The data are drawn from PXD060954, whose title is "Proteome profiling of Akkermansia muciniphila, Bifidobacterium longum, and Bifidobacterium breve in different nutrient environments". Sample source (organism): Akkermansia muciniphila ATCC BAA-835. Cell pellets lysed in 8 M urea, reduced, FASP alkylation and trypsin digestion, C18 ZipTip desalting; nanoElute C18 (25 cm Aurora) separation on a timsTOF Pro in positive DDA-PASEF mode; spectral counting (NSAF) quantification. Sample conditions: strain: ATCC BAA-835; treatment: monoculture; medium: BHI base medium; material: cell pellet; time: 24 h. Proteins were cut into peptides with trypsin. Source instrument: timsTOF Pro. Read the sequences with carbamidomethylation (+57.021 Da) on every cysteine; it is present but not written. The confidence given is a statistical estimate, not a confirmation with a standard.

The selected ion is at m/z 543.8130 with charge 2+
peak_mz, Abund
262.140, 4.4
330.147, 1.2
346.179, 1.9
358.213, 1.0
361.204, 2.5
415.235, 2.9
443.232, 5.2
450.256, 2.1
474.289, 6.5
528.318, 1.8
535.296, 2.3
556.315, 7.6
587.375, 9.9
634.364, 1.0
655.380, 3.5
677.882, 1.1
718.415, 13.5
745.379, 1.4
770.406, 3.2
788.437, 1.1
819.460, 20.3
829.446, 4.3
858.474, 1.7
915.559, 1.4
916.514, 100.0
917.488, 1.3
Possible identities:
1. GIPTMILVDK, probability 99%
Molecular formula: C49H87N11O14S
Theoretical neutral mass: 1085.6155 Da
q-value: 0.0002
From protein: Redoxin domain protein (Amuc_0378, B2UNA5)
Location: 196-205
Organism: Akkermansia muciniphila
Stretches of unproven order: G1-I2, D9-K10
Assigned peaks: 262.140 (y2 +DK), 361.204 (y3 +V), 474.289 (y4 +L), 587.375 (y5 +I), 718.415 (y6 +M), 819.460 (y7 +T), 916.514 (y8 +P), 535.296 (precursor-NH3²⁺), 330.147 (internal-PTM), 346.179 (internal-TMI), 358.213 (internal-MIL), 443.232 (internal-IPTM), 556.315 (internal-PTMIL), 655.380 (internal-PTMILV)